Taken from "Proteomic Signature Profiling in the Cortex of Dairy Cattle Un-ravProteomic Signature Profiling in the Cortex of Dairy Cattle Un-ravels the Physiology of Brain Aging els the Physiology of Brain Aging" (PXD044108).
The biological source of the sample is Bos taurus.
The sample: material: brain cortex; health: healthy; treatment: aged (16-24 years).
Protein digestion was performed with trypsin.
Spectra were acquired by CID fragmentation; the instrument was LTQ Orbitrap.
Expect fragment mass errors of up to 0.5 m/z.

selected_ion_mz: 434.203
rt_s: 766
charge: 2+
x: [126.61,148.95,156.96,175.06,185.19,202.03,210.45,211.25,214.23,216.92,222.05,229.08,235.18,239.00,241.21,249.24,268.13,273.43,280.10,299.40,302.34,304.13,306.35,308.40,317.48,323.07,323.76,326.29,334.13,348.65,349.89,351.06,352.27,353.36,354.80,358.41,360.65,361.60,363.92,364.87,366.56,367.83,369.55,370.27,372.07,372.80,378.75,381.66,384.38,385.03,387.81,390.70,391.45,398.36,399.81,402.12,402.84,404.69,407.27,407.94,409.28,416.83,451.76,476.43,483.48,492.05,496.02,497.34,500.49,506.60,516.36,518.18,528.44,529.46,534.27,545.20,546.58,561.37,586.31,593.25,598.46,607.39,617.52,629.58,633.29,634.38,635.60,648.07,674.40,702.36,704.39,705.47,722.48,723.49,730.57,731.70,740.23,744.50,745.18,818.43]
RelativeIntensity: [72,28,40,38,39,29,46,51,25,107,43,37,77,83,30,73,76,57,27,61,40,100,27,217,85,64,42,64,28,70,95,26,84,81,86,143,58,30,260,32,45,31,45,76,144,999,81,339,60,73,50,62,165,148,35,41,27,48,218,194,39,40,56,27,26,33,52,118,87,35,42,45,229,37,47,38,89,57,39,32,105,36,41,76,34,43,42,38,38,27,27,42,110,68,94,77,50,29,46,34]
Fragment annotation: 235.18 y2 +ES; 516.36 y5 +GHS; 730.57 y7 +TL; 239.00 b2 +HT; 352.27 b3 +L; 409.28 b4 +G; 546.58 b5 +H; 317.48 b6++ +S; 381.66 b7++ +E; 391.45 b4-H2O; 528.44 b5-H2O; 744.50 b7-H2O; 372.80 b7-H2O++; 211.25 a2; 529.46 b5-H2O iso1
Leading candidate: HTLGHSES (confidence 0.99)
Formula: C35H54N12O14; Calculated mass: 866.3882 Da; Explained intensity: 31%; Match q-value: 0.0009; Precursor neutral mass: 866.391 Da